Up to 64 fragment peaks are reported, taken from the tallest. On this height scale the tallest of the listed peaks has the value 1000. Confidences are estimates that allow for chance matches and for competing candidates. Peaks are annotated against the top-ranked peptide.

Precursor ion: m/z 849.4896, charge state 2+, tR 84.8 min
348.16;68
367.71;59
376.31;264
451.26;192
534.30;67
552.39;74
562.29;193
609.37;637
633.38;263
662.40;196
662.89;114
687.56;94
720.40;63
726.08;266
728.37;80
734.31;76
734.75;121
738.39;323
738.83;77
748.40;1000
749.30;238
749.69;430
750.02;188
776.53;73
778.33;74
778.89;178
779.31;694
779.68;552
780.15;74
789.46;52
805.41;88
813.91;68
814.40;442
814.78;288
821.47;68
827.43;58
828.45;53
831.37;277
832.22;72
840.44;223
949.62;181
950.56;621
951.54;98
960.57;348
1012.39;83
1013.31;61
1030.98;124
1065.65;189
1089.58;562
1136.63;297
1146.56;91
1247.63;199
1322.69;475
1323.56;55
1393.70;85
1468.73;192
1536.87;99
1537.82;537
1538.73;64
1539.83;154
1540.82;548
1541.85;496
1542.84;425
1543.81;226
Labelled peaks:
b4: 748.40
y3: 609.37
y6: 950.56
b7: 1089.58
y9: 1322.69
b6: 960.57
y4: 738.39
y8: 1136.63
b1: 376.31
b3: 633.38
b4 iso1: 749.30
prec-H2O++: 840.44
b9: 1247.63
b2: 562.29
y1: 451.26
y7: 1065.65
y6 iso1: 951.54
b8: 1146.56
y2: 552.39
a1: 348.16
y9 iso1: 1323.56
Best hit: (tmtpro)-AWADVLEGTK(tmtpro)
Confidence: almost certain
Elemental formula: C65[13C]14H126N14[15N]4O22
Calculated mass: 1696.9645 Da
Cleavages seen: 8 of 9
Order not shown by the fragments: V5-L6

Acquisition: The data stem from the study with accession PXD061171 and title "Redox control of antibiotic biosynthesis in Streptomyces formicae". Origin (species): Streptomyces formicae. Conditions of this sample: material: whole-cell biomass; medium: SFM agar; time: 5 days growth. The peptides come from proteins digested with trypsin. The instrument was Orbitrap Eclipse, and the fragmentation method was CID. Low-resolution MS/MS; allow 0.5 m/z on fragment masses.